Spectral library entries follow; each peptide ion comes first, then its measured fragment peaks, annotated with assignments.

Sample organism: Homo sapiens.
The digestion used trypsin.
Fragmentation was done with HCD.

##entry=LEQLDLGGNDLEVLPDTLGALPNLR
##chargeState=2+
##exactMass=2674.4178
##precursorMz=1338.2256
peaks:
120.081 / 59, 129.629 / 56, 136.075 / 55, 138.055 / 75, 147.113 / 54
175.119 / 157 <y1>, 204.087 / 96, 243.134 / 80 <b2>, 272.172 / 141, 357.177 / 113 <QLD internal>
371.192 / 191 <b3>, 499.299 / 657 <y4>, 581.294 / 60 <b5-H2O>, 599.303 / 155 <b5>, 612.383 / 159 <y5>
683.424 / 52 <y6>, 684.411 / 57, 685.303 / 53, 712.385 / 87 <b6>, 740.444 / 209 <y7>
798.401 / 56, 853.533 / 55 <y8>, 954.573 / 152 <y9>, 999.432 / 55, 1055.498 / 67 <b10>
1166.652 / 999 <y11>, 1169.631 / 52, 1279.741 / 391 <y12>, 1297.641 / 67 <b12>, 1378.812 / 192 <y13>
1396.687 / 75 <b13>, 1494.760 / 51, 1507.852 / 119 <y14>, 1509.831 / 71, 1527.736 / 56
1585.863 / 71, 1620.934 / 80 <y15>, 1735.960 / 58 <y16>, 1907.023 / 52 <y18>, 1964.049 / 146 <y19>
//
Probability: 0.99

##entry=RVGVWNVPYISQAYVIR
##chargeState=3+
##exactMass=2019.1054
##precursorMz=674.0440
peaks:
120.081 / 534 <b2-NH3 2+>, 129.102 / 240, 136.076 / 478 <immonium Y>, 147.113 / 233, 159.092 / 473 <immonium W>
175.119 / 327 <y1>, 183.149 / 362, 185.164 / 480 <VI-CO internal>, 201.123 / 246 <IS internal>, 211.144 / 292
213.159 / 241 <VI internal>, 215.102 / 206, 226.118 / 198, 229.118 / 278, 233.129 / 595 <PY-CO internal>
261.123 / 561 <PY internal>, 325.151 / 209, 349.185 / 419, 384.703 / 331, 412.265 / 259 <b4>
461.740 / 231, 550.334 / 235 <y4>, 605.336 / 197 <y10 2+>, 621.373 / 345 <y5>, 626.325 / 200
654.345 / 281, 712.388 / 999 <b6>, 749.431 / 237 <y6>, 755.392 / 302, 783.463 / 597 <a7>
811.457 / 752 <b7>, 836.461 / 870 <y7>, 941.473 / 350, 949.547 / 400 <y8>, 1012.507 / 320
1022.505 / 210, 1071.570 / 276 <b9>, 1083.545 / 204, 1112.609 / 223 <y9>, 1209.663 / 758 <y10>
//
Probability: 0.99

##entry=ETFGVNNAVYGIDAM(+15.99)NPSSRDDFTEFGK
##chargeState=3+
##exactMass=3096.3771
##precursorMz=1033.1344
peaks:
120.081 / 630 <immonium F>, 129.102 / 197 <y1-H2O>, 203.102 / 120 <a2>, 204.134 / 232 <y2>, 213.087 / 365 <b2-H2O>
229.093 / 130 <NN internal>, 231.097 / 221 <b2>, 300.130 / 265 <NNA internal>, 342.145 / 161, 351.202 / 445 <y3>
360.155 / 380 <b3-H2O>, 399.202 / 134, 417.176 / 542 <b4-H2O>, 435.187 / 241 <b4>, 488.251 / 199
506.260 / 152 <a5>, 516.244 / 275 <b5-H2O>, 534.257 / 130 <b5>, 728.366 / 180 <y6>, 745.312 / 120 <b7-NH3>
798.340 / 121, 815.367 / 269 <b8-H2O>, 816.360 / 219 <b8-NH3>, 859.375 / 259 <y15 2+>, 916.890 / 191 <y16 2+>
917.391 / 237 <y16 2+ M+1>, 969.944 / 164 <y18-CH4SO 2+>, 1001.944 / 523 <y18 2+>, 1035.469 / 197, 1051.479 / 254 <y19-CH4SO 2+>
1083.476 / 999 <y19 2+>, 1101.010 / 131 <y20-CH4SO 2+>, 1133.009 / 529 <y20 2+>, 1168.529 / 308 <y21 2+>, 1225.553 / 213 <y22 2+>
1250.578 / 150 <y23-CH4SO 2+>, 1274.069 / 134 <y23-NH3 2+>, 1282.580 / 481 <y23 2+>, 1360.620 / 123 <y25 2+>, 1385.633 / 128 <y12>
//
Probability: 0.99